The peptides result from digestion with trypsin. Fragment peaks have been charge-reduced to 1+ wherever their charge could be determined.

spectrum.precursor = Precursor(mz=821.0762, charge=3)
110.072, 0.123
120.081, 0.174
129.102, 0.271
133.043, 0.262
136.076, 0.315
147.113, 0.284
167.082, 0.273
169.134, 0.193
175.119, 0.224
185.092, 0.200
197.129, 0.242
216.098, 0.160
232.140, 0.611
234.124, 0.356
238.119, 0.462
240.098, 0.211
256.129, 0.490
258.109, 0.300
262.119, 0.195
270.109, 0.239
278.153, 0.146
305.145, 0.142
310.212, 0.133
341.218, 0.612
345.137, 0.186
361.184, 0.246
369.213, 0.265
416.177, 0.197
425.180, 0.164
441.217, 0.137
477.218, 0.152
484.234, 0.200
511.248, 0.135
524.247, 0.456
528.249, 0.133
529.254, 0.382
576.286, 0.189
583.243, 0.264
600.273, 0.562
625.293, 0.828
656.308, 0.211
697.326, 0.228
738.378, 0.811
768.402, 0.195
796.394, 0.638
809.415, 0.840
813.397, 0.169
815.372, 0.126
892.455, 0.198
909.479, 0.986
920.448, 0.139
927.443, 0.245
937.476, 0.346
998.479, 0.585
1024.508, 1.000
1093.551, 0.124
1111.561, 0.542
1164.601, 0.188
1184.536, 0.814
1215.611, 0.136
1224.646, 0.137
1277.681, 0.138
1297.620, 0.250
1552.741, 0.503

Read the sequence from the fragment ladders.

The 3+ precursor at m/z 821.0762 corresponds to a neutral mass of 2460.207 Da.

Take water plus a proton (19.018) as the start and read the y series from the C-terminus:
y1 175.119: +156.101 = R
y2 232.140: +57.021 = G
y3 361.184: +129.044 = E
y4 524.247: +163.063 = Y
y5 625.293: +101.046 = T
y6 738.378: +113.085 = L/I
y7 809.415: +71.037 = A
y8 937.476: +128.061 = Q
y9 1024.508: +87.032 = S
y10 1184.536: +160.028 = C(+57.02)
y11 1297.620: +113.084 = L/I
y 1552.741: +255.121 = a gap, not read here
The gap from the last y ion to the whole peptide (MH+) is 908.47, which corresponds to a gap, not read here

b series, read from the N-terminus, starting from a proton (1.007):
b 600.273: +599.266 = a gap, not read here
b 697.326: +97.053 = P
b 796.394: +99.068 = V
b 909.479: +113.085 = L/I
b 1164.601: +255.122 = a gap, not read here
b 1277.681: +113.080 = L/I

From these steps alone: {599.266}PVL{255.122}LC[+57.0215]SQALTYEGR. L = Leu or Ile.

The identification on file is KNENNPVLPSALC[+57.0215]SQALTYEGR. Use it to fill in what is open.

KNENN weighs 599.266, for the gap of 599.266.
PSA weighs 255.122, for the gap of 255.122.
Total: 2460.207 Da calculated, 2460.207 Da from the precursor.

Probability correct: 99%
Peaks accounted for: imm C(cam) at 133.043 | imm Y at 136.076 | internal PS-H2O at 167.082 | internal PV-CO at 169.134 | y1 at 175.119 | internal PS at 185.092 | internal PV at 197.129 | internal SQ at 216.098 | y2 at 232.140 | internal PSA-H2O at 238.119 | internal PSA at 256.129 | internal PVL at 310.212 | y3 at 361.184 | internal LPSA at 369.213 | y4 at 524.247 | b5-NH3 at 583.243 | b5 at 600.273 | y5 at 625.293 | b6 at 697.326 | y6 at 738.378 | a7 at 768.402 | b7 at 796.394 | y7 at 809.415 | b8-NH3 at 892.455 | b8 at 909.479 | y8-NH3 at 920.448 | y8 at 937.476 | y9 at 1024.508 | b11 at 1164.601 | y10 at 1184.536 | b12 at 1277.681 | y11 at 1297.620 | y14 at 1552.741